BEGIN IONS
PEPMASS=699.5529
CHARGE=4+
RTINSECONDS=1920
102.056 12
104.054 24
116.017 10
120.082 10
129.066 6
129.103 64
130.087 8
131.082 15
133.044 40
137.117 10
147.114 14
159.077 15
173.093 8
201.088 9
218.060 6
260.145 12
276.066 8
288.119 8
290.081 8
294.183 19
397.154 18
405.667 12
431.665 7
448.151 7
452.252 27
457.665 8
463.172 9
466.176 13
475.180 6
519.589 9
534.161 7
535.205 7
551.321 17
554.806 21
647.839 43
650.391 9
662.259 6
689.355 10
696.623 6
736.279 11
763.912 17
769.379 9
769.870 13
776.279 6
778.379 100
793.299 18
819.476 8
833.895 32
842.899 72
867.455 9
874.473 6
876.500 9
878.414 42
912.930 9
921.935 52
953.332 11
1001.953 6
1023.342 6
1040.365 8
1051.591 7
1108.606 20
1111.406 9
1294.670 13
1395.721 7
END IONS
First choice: MKDC(cam)SNGC(cam)SAEC(cam)TGEGGSKEVVGTFK
Est. probability: 0.99
PTMs: carbamidomethylation on C4, carbamidomethylation on C8 and carbamidomethylation on C12; Formula: C110H179N33O44S4; Monoisotopic mass: 2794.1667 Da; Precursor mass error: +5.7 ppm; Share of listed intensity explained: 85%; From protein: Branched-chain-amino-acid aminotransferase, cytosolic (BCAT1, P54687); Protein positions: 1-26; Order not fixed by the main ion series: M1-K2, D3-C4, S5-N6, G14-E15, G17-E20, G23-T24
Peak annotations: {"imm E": 102.056, "imm M": 104.054, "imm F": 120.082, "y1-H2O": 129.103, "y1-NH3": 130.087, "internal SA-CO": 131.082, "imm C(cam)": 133.044, "y1": 147.114, "internal SA": 159.077, "internal AE-CO": 173.093, "internal AE": 201.088, "internal GC(cam)": 218.060, "b2": 260.145, "internal DC(cam)": 276.066, "internal SAE": 288.119, "internal EC(cam)": 290.081, "y2": 294.183, "b7(2+)": 397.154, "internal C(cam)SAE": 448.151, "y4": 452.252, "b4": 535.205, "y5": 551.321, "y11(2+)": 554.806, "y13(2+)": 647.839, "y6": 650.391, "y14-H2O(2+)": 689.355, "b6": 736.279, "y15-H2O(2+)": 769.379, "y15-NH3(2+)": 769.870, "b7-NH3": 776.279, "y15(2+)": 778.379, "b7": 793.299, "y16-H2O(2+)": 833.895, "y16(2+)": 842.899, "y17(2+)": 878.414, "y18-H2O(2+)": 912.930, "y18(2+)": 921.935, "b8": 953.332, "y19(2+)": 1001.953, "b9-NH3": 1023.342, "b9": 1040.365, "y10": 1051.591, "y11": 1108.606, "b10": 1111.406, "y13": 1294.670, "y14": 1395.721}

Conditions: Source species: Homo sapiens. Recorded for this sample: extract: whole proteome; method: triplex SILAC (light/medium/heavy), basic reversed-phase fractionation, Q Exactive; silac mix: light DMSO, medium lenalidomide 1 uM, heavy lenalidomide 10 uM; fraction: 14. Proteolytic enzyme: trypsin. Fragmentation method: HCD.